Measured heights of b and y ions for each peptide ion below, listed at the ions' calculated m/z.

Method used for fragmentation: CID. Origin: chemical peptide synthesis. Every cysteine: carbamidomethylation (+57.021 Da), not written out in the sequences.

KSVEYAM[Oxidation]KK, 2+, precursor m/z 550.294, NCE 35
216.134 4 b2
247.144 3 y4^2
275.208 7 y2
304.158 2 b5^2
315.203 2 b3
393.197 7 y6^2
413.194 2 b7^2
422.243 7 y3
442.731 15 y7^2
444.245 100 b4
477.242 22 b8^2
486.247 67 y8^2
493.280 33 y4
607.309 7 b5
656.344 23 y5
678.346 8 b6
785.386 20 y6
825.381 13 b7
884.455 20 y7
953.476 47 b8
971.487 99 y8

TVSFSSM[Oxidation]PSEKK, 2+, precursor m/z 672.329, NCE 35
201.123 3 b2
275.208 7 y2
288.155 3 b3
404.250 1 y3
411.705 1 y7^2
435.224 1 b4
455.221 2 y8^2
491.282 1 y4
522.256 1 b5
528.755 9 y9^2
572.271 100 y10^2
588.335 24 y5
599.276 1 b11^2
609.288 1 b6
621.805 6 y11^2
735.371 5 y6
756.323 3 b7
822.403 12 y7
853.376 1 b8
909.435 24 y8
940.408 1 b9
1056.503 9 y9
1069.451 4 b10
1143.535 35 y10
1197.546 3 b11
1242.604 1 y11

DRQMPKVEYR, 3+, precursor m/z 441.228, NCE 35
175.119 19 y1
200.601 3 b3^2
234.116 1 y3^2
272.135 7 b2
338.182 88 y2
347.698 10 y5^2
378.695 9 b6^2
396.224 37 y6^2
400.194 35 b3
428.229 36 b7^2
461.744 7 y7^2
467.225 47 y3
492.750 36 b8^2
525.774 7 y8^2
531.234 100 b4
566.293 85 y4
574.282 11 b9^2
628.287 5 b5
694.388 15 y5
756.382 13 b6
791.441 10 y6
855.451 1 b7
922.482 1 y7
984.493 1 b8
1050.540 1 y8